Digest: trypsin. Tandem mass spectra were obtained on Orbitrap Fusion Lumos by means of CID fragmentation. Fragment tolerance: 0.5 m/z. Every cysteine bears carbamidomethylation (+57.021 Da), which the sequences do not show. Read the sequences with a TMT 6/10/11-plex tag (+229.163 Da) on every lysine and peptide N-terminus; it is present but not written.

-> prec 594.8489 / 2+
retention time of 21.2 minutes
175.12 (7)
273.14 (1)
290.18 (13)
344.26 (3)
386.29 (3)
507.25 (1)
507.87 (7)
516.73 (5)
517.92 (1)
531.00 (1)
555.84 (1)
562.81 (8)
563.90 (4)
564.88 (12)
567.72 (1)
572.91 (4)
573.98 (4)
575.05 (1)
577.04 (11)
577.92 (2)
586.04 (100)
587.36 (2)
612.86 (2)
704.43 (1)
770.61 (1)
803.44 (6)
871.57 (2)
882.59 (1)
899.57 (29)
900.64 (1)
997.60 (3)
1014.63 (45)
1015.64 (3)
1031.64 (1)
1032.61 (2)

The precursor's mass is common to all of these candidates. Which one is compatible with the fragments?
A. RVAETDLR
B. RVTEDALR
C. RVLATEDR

C (RVLATEDR).

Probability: 0.95
Explained peaks:
175.12 → y1
290.18 → y2
386.29 → b1
507.87 → b7²⁺
586.04 → precursor-H2O²⁺
803.44 → y7
882.59 → b6-NH3
899.57 → b6
900.64 → b6 M+1
997.60 → b7-NH3
1014.63 → b7
1015.64 → b7 M+1